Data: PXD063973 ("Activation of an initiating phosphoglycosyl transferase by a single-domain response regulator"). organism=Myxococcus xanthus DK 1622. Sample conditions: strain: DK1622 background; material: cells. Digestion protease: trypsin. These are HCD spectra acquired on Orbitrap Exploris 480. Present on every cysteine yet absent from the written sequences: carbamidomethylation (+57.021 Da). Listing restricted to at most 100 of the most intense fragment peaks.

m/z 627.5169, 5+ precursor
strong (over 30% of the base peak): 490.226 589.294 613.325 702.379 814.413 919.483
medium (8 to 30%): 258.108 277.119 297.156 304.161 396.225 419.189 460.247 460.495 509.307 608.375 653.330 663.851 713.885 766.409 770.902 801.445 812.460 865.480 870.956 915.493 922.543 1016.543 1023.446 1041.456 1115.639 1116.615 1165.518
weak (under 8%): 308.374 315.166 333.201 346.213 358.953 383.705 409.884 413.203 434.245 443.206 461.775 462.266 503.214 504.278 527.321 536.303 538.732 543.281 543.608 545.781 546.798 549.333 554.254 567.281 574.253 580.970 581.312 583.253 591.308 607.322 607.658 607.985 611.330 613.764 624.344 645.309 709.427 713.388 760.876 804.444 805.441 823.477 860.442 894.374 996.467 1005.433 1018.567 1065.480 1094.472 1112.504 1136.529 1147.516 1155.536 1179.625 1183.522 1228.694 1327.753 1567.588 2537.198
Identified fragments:
ion	m/z
y16 2+	919.483
y16 3+	613.325
y14 2+	814.413
y15 2+	870.956
y11 2+	663.851
b12-H2O	1165.518
y13 2+	770.902
y12 2+	713.388
y14 3+	543.281
b12	1183.522
y10 3+	409.884
y15 3+	580.970
b12-H2O 2+	583.253
int. PLSD	413.203
y9 2+	545.781
Interpretation: AAEDAVHVDSSTIPLSDVVHGMESEILRR [0.90]
PTMs: none | Formula: C132H217N39O47S | Precursor error: -0.9 ppm | Explained intensity: 34% | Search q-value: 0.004 | Protein match: Cytidylate kinase (cmk, Q1D557) | Protein positions: 197-225 | Organism: Myxococcus xanthus
Likely interfering peptide: DAAPAQVLVTNVLVADER (3+), giving b3 258.108, y2 304.161, y3 419.189, y4 490.226, b6 554.254, y5 589.294, b7 653.330, y6 702.379, b8 766.409, y7 801.445, b9 865.480, y8 915.493, y9 1016.543, y11 1228.694, y12 1327.753